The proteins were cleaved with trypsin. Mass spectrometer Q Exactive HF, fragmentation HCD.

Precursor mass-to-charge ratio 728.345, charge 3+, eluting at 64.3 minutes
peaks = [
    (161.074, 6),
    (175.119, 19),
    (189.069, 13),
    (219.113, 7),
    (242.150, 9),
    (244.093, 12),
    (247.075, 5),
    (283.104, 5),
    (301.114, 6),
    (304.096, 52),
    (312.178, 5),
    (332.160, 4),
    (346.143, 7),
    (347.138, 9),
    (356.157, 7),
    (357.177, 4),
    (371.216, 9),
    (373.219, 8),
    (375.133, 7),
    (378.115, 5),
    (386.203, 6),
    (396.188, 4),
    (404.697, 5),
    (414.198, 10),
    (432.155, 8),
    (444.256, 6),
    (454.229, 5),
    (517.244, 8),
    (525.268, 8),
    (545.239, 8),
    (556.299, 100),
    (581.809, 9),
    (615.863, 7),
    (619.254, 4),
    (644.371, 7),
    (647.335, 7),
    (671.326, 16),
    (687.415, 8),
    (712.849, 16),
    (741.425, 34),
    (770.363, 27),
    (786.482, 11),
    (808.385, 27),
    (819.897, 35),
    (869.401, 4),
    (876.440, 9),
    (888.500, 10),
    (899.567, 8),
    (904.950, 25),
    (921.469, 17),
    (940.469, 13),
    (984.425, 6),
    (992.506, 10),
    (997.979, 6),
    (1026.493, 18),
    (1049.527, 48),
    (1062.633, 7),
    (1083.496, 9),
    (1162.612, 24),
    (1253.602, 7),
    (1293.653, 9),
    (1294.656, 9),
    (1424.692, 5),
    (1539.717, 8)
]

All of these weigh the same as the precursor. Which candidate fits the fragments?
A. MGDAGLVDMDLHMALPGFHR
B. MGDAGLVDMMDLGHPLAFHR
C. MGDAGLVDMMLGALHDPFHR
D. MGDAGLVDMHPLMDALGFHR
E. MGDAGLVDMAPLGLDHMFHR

Select C (MGDAGLVDMMLGALHDPFHR).

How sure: secure
Ions assigned:
m/z 175.119: y1
m/z 312.178: y2
m/z 556.299: y4
m/z 671.326: y5
m/z 808.385: y6
m/z 404.697: y6²⁺
m/z 921.469: y7
m/z 992.506: y8
m/z 1049.527: y9
m/z 525.268: y9²⁺
m/z 1162.612: y10
m/z 581.809: y10²⁺
m/z 1293.653: y11
m/z 647.335: y11²⁺
m/z 1424.692: y12
m/z 712.849: y12²⁺
m/z 1539.717: y13
m/z 770.363: y13²⁺
m/z 819.897: y14²⁺
m/z 876.440: y15²⁺
m/z 904.950: y16²⁺
m/z 940.469: y17²⁺
m/z 997.979: y18²⁺
m/z 1026.493: y19²⁺
m/z 189.069: b2
m/z 304.096: b3
m/z 375.133: b4
m/z 432.155: b5
m/z 545.239: b6
m/z 161.074: a2
m/z 347.138: a4
m/z 517.244: a6
m/z 242.150: int. AGL
m/z 244.093: int. GDA
m/z 247.075: int. DM
m/z 301.114: int. GDAG
m/z 346.143: int. VDM
m/z 357.177: int. DAGL
m/z 378.115: int. DMM
m/z 1294.656: y11 iso1